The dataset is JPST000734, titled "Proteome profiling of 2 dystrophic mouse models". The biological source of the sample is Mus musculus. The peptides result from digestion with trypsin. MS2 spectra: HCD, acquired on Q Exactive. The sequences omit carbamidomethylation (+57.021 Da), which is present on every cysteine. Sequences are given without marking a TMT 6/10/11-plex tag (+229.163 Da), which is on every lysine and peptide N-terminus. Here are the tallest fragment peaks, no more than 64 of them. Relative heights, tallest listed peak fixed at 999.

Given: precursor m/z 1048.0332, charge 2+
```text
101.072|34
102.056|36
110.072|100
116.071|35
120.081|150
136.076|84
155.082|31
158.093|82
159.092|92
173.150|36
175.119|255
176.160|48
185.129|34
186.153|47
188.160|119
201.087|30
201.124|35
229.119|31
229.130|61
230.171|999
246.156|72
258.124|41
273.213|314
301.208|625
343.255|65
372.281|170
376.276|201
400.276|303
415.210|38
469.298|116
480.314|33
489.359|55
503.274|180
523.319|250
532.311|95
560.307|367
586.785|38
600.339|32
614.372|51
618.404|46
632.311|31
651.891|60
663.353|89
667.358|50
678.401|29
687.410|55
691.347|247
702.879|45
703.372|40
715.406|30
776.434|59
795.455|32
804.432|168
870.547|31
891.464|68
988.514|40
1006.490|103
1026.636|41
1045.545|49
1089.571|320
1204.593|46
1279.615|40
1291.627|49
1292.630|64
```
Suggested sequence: AVCMLSN(deam)TTAIAEAWAR [confident]
Modifications: deamidation on N7
Chemical formula: C87[13C]4H148N23[15N]O28S2
Theoretical neutral mass: 2094.0441 Da
Matched intensity: 71%
Cleavages seen: 13 of 16
Precursor neutral mass: 2094.052 Da
Residues the ladder does not order: T9-A10, I11-A12, A14-W15
Peak annotations: y1 = 175.119, y2 = 246.156, y4 = 503.274, y5 = 632.311, y9 = 988.514, y10 = 1089.571, y11 = 1204.593, y12 = 1291.627, b1 = 301.208, b2 = 400.276, b3 = 560.307, b4 = 691.347, b5 = 804.432, b6 = 891.464, b7 = 1006.490, b10 = 1279.615, y1-NH3 = 158.093, y2-NH3 = 229.130, y3-NH3 = 415.210, a1 = 273.213, a2 = 372.281, a3 = 532.311, a4 = 663.353, a5 = 776.434, int AI = 185.129, int AE = 201.087, int LS = 201.124, int AW = 258.124, E immonium = 102.056, W immonium = 159.092, whole tag = 230.171, y12 iso1 = 1292.630